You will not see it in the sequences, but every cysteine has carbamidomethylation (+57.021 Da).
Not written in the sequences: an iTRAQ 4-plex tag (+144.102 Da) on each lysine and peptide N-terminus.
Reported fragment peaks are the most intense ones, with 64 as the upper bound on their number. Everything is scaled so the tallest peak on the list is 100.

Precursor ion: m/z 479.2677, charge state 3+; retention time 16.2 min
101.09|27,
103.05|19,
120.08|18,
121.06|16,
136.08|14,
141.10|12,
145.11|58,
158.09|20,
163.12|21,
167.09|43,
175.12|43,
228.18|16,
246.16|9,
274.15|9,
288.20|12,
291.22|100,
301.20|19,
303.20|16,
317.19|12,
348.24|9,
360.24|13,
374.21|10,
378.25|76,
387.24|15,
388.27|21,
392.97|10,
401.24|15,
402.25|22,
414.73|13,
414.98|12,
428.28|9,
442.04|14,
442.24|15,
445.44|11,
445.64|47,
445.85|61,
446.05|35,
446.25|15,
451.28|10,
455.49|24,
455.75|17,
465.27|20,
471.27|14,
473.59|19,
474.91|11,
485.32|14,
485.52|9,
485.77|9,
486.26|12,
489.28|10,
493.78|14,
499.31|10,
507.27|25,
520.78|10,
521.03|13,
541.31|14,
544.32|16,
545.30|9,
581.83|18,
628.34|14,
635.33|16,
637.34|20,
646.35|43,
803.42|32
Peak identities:
y1 +R	175.12
y4 +GQF	507.27
y5 +Q	635.33
y7 +PA	803.42
y9^2+ +SK	581.83
b1 +E	274.15
b3^2+ +SK	317.19
b5^2+ +PA	401.24
b6^2+ +Q	465.27
b7^2+ +G	493.78
y1-NH3	158.09
a1	246.16
precursor-NH3^3+	473.59
immonium F	120.08
tag ion	145.11
Suggested sequence: ESKPAQGQFR
Probability correct: 0.99
Also possible: none in contention
Modifications: only the fixed ones
Intensity explained: 25%
Bonds covered: 6 of 9
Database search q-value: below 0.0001
Protein match: Collagen alpha-1(XIV) chain (COL14A1, Q05707)
Protein positions: 107-116
Taxon: Homo sapiens
Observed mass: 1434.781 Da

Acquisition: This sample is of Homo sapiens origin. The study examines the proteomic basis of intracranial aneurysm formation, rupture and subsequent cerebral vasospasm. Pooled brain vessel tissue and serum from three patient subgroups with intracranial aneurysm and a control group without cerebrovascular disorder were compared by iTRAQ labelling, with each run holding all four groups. Recorded for this sample: material: brain vessel tissue; groups in itraq mix: control and three intracranial aneurysm subgroups (pooled). Peptides were generated by digestion with trypsin. Instrument: LTQ Orbitrap, HCD.